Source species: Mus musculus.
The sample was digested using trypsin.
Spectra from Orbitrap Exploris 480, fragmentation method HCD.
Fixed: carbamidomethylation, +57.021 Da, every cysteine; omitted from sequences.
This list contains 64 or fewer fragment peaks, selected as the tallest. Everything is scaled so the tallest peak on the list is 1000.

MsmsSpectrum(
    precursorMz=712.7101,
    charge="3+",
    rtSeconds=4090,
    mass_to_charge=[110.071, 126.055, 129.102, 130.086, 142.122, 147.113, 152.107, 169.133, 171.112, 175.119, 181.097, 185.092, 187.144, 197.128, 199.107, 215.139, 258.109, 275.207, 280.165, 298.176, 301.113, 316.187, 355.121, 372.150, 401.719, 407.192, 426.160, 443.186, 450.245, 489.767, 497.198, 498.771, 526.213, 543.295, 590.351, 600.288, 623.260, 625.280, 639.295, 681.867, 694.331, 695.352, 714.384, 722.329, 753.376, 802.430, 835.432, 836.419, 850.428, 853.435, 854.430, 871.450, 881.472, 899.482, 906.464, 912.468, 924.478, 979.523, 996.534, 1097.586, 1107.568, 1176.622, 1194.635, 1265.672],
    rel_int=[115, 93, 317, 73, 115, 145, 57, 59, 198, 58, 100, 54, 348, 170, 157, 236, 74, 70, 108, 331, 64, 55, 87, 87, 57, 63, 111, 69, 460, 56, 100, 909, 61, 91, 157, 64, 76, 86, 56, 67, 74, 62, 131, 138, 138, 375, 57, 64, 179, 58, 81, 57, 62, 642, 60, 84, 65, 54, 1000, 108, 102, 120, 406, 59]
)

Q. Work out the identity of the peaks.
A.
y1 147.113
y2 275.207
y5 590.351
y7 802.430
y7++ 401.719
y8 899.482
y8++ 450.245
y9 996.534
y9++ 498.771
y10 1097.586
y11 1194.635
y12 1265.672
y17++ 854.430
b2 215.139
b3 316.187
b9 871.450
y1-H2O 129.102
y1-NH3 130.086
y8-H2O 881.472
y9-H2O++ 489.767
y11-H2O 1176.622
y15-NH3++ 753.376
b2-H2O 197.128
b3-H2O 298.176
b9-H2O 853.435
b10-H2O 924.478
a2 187.144
int PT-CO 171.112
int PT-H2O 181.097
int PT 199.107
int GEA 258.109
int NGE 301.113
int ANGE 372.150
int PPPD 407.192
int PPDSE 526.213
int PPDSEV 625.280

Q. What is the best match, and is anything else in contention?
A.
  LTTLANGEAAPTPPPDSEVKK [0.99]

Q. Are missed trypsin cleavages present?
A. Yes, 1: after K20.

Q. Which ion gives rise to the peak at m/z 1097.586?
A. The ion observed at m/z 1097.586 is y10. It represents the last 10 residues (TPPPDSEVKK), charge 1+.